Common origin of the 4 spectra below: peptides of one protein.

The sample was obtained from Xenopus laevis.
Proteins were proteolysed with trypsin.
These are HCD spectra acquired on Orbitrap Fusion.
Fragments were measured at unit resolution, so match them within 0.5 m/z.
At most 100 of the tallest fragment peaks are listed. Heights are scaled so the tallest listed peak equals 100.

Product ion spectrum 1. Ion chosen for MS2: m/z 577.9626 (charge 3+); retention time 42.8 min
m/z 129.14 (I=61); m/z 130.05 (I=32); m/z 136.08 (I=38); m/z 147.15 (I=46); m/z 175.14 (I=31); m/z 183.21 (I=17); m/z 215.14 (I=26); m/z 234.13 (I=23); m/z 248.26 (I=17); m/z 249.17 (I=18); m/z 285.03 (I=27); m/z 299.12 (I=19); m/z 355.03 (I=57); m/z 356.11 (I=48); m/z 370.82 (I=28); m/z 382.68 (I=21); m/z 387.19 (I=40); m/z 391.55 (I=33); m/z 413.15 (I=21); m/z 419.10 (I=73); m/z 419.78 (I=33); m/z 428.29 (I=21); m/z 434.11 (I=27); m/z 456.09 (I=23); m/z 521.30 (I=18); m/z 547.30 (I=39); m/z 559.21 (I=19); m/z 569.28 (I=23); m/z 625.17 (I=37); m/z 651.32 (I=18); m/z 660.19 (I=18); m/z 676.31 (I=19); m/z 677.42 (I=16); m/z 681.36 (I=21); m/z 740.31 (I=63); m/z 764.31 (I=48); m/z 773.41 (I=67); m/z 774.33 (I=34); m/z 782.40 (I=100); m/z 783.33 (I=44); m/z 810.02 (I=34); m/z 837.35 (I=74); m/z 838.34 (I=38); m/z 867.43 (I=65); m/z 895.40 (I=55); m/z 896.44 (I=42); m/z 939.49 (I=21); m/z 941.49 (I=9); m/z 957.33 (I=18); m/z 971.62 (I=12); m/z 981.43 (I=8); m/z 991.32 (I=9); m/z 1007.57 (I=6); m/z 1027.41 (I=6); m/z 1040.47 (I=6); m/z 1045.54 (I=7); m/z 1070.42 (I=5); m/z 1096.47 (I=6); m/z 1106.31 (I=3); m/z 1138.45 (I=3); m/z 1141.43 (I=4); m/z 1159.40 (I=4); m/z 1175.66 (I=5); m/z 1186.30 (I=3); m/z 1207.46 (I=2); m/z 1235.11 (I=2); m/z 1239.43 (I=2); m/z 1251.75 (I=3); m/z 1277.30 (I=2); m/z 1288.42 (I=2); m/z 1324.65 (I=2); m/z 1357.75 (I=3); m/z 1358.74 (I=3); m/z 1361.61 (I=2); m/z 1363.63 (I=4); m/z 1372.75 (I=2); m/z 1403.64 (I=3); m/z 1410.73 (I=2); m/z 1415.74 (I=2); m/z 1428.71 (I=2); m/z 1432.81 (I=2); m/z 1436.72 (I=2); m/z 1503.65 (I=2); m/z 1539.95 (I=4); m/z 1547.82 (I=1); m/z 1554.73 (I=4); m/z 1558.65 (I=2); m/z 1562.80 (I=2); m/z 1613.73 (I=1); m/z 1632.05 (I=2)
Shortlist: {"IEGRPGATLPPM[Oxidation]DFSK": "99%"}
Assigned peaks: y1-H2O at 129.14 | y1 at 147.15 | a2 at 215.14 | y2 at 234.13 | y6(2+) at 370.82 | b8-H2O(2+) at 382.68 | b8(2+) at 391.55 | y7(2+) at 419.10 | a4 at 428.29 | b4 at 456.09 | b13(2+) at 676.31 | b7 at 681.36 | y6 at 740.31 | b8 at 782.40 | b8 13C at 783.33 | y15(2+) at 810.02 | y7 at 837.35 | y7 13C at 838.34 | b9 at 895.40 | y13 at 1432.81

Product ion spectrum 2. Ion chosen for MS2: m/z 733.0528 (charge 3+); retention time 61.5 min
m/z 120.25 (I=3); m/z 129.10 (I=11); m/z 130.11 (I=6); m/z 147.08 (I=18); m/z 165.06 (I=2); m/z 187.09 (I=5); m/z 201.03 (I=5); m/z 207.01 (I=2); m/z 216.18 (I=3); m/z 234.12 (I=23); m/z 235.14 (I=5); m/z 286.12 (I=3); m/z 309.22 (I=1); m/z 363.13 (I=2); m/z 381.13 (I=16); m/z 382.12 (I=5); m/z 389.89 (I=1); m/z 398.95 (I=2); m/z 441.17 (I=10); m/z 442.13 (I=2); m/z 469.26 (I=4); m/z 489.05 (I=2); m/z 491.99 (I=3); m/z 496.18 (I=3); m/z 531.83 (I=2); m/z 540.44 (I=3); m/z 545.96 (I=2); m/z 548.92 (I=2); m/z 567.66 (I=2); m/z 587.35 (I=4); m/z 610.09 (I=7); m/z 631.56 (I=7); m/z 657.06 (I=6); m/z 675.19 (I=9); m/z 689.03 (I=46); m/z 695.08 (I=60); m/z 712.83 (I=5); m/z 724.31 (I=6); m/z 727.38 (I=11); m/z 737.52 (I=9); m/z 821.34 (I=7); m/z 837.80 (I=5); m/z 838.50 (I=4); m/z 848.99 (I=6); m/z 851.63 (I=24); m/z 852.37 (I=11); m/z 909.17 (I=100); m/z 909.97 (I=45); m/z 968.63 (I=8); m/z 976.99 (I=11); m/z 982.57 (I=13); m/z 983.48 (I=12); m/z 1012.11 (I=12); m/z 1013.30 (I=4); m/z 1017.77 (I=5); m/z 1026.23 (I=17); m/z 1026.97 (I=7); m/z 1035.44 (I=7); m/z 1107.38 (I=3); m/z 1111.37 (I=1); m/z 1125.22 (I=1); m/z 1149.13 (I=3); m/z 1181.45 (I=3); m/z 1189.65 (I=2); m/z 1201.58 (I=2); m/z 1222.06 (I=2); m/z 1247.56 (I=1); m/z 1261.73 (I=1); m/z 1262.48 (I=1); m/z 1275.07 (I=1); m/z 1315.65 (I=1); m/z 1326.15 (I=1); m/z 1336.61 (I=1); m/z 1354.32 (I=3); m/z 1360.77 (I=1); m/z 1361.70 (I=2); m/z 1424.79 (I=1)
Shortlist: {"DLPRIEGRPGATLPPMDFSK": "99%"}
Assigned peaks: y1-H2O at 129.10 | y1 at 147.08 | a2 at 201.03 | y2-H2O at 216.18 | y2 at 234.12 | y3 at 381.13 | y3 13C at 382.12 | b8(2+) at 469.26 | y4 at 496.18 | b13(2+) at 689.03 | y19(3+) at 695.08 | p-H2O(3+) at 727.38 | y14(2+) or b14(2+) at 737.52 | y7 at 821.34 | b16(2+) at 851.63 | b17(2+) at 909.17 | b18(2+) at 982.57 | b19(2+) at 1026.23 | y9 at 1035.44

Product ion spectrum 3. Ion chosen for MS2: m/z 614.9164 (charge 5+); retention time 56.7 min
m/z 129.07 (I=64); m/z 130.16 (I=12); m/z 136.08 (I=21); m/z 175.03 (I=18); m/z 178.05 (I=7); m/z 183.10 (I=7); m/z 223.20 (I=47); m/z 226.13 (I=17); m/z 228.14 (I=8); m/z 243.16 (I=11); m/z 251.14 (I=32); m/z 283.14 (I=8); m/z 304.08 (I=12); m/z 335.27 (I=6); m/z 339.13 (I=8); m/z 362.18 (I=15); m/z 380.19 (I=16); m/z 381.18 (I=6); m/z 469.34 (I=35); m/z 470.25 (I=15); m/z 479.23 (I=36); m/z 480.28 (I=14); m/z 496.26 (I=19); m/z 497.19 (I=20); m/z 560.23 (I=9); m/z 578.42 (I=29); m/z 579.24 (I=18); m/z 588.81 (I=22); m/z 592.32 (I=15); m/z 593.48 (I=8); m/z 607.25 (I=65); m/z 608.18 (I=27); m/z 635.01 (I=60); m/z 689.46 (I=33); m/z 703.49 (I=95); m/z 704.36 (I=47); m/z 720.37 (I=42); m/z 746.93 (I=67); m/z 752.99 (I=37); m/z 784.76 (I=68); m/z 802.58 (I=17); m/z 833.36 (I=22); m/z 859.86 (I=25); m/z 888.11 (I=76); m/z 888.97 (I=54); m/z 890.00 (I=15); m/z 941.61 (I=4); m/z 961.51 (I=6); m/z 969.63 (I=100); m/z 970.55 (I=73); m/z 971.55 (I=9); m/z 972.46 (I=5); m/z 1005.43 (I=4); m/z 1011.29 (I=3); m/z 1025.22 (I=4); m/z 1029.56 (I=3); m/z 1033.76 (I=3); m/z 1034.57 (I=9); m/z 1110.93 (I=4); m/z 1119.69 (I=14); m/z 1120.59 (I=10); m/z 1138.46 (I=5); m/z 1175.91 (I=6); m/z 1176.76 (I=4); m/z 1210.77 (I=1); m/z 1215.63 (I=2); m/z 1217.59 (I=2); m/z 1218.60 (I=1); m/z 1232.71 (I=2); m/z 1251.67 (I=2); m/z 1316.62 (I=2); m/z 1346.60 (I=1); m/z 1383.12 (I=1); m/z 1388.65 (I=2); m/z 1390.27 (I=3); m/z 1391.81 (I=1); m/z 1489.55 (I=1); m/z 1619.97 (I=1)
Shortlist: {"HIEVQILGDKYGNVVHLYERDCSVQR": "99%"}
Assigned peaks: immonium Y at 136.08 | y1 at 175.03 | a2 at 223.20 | b2 at 251.14 | b5(2+) at 304.08 | b3-H2O at 362.18 | b3 at 380.19 | b4 at 479.23 | b4 13C at 480.28 | y8(2+) at 497.19 | y9(2+) at 578.42 | y5 at 592.32 | b5 at 607.25 | b5 13C at 608.18 | y10(2+) at 635.01 | y17(3+) at 689.46 | y11(2+) at 703.49 | b6 at 720.37 | y19(3+) at 746.93 | y12(2+) at 752.99 | y20(3+) at 784.76 | y13(2+) at 802.58 | b7 or b15(2+) at 833.36 | y14(2+) at 859.86 | y15(2+) at 888.11 | y16(2+) at 969.63 | b9 at 1005.43 | y17(2+) at 1033.76 | y19(2+) at 1119.69 | y9-NH3 at 1138.46 | y20(2+) at 1175.91 | y21(2+) at 1232.71 | y10-NH3 at 1251.67 | y11-NH3 at 1388.65

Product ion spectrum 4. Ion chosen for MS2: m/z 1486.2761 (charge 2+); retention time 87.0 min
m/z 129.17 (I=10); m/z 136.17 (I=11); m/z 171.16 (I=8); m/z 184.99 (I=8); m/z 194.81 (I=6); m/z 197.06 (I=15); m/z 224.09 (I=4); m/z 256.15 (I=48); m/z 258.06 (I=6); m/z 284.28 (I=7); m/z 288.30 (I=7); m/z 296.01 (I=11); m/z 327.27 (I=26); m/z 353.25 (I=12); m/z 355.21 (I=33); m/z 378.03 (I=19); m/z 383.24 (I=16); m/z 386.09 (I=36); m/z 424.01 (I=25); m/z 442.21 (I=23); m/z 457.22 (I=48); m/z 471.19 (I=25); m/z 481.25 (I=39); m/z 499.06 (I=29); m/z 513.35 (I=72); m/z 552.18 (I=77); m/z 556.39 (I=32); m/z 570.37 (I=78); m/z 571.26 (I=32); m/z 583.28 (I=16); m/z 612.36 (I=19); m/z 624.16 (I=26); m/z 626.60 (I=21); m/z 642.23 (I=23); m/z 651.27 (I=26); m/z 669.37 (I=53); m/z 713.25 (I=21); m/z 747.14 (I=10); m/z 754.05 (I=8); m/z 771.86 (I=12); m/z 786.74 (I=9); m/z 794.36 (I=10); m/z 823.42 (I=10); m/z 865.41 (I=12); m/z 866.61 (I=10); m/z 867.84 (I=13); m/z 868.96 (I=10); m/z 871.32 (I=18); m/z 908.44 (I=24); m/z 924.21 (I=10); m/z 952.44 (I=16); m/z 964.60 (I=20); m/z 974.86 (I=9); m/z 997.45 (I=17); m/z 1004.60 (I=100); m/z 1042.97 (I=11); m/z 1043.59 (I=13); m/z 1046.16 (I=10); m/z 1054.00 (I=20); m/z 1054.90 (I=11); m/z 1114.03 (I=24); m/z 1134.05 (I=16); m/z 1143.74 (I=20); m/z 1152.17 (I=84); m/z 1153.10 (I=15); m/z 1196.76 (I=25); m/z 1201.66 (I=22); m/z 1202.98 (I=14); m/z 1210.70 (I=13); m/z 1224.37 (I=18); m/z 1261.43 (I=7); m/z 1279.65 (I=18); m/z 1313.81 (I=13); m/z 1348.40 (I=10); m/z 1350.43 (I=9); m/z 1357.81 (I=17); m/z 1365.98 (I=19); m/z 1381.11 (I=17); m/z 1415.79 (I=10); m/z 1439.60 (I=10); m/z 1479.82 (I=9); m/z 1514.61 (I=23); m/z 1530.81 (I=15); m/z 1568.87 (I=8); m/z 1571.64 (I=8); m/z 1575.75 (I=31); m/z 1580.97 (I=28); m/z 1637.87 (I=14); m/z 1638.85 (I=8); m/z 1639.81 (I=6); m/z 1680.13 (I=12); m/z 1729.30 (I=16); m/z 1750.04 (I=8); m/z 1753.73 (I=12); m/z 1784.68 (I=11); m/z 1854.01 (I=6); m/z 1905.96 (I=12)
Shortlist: {"AIAVSAGVPVVPGTDAPISCLTEAKEFSNK": "99%"}
Assigned peaks: y1-H2O at 129.17 | b2 at 184.99 | b3 at 256.15 | a4 at 327.27 | b4 at 355.21 | b5 at 442.21 | b6 at 513.35 | b7-H2O at 552.18 | b7 at 570.37 | b7 13C at 571.26 | y5 at 624.16 | b8-H2O at 651.27 | b8 at 669.37 | y7 at 823.42 | b10 at 865.41 | y8 at 952.44 | b11 at 964.60 | y19(2+) at 1004.60 | b12-H2O at 1043.59 | y20(2+) at 1054.00 | y22(2+) at 1152.17 | b14-H2O at 1201.66 | y15 at 1637.87 | y15 13C at 1638.85 | y17 at 1854.01

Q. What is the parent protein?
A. Pyruvate carboxylase (pc.L, A0A974D4L2).

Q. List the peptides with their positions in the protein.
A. AIAVSAGVPVVPGTDAPISCLTEAKEFSNK (157-186), HIEVQILGDKYGNVVHLYERDCSVQR (244-269), DLPRIEGRPGATLPPMDFSK (970-989), IEGRPGATLPPMDFSK (974-989).

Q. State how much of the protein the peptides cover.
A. The peptides include 76 of the 1177 residues of the protein (6%).